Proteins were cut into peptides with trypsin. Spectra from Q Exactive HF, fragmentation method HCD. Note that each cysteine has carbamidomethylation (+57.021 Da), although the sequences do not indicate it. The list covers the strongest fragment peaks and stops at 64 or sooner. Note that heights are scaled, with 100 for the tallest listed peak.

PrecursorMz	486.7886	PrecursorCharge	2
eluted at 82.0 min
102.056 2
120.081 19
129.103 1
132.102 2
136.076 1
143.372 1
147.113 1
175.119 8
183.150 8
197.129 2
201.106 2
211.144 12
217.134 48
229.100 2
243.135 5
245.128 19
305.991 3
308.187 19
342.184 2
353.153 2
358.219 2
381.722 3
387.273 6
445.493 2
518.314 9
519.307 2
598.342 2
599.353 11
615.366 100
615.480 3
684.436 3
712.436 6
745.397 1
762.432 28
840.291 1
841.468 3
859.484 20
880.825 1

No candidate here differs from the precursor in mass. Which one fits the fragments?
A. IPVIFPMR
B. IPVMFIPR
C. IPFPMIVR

C (IPFPMIVR).

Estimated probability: 0.99
Identified fragments:
  175.119 y1
  387.273 y3
  518.314 y4
  615.366 y5
  308.187 y5(2+)
  762.432 y6
  381.722 y6(2+)
  859.484 y7
  211.144 b2
  598.342 y5-17
  183.150 a2
  201.106 internal-PM-28
  217.134 internal-PF-28
  229.100 internal-PM
  245.128 internal-PF
  342.184 internal-PFP
  120.081 imm. F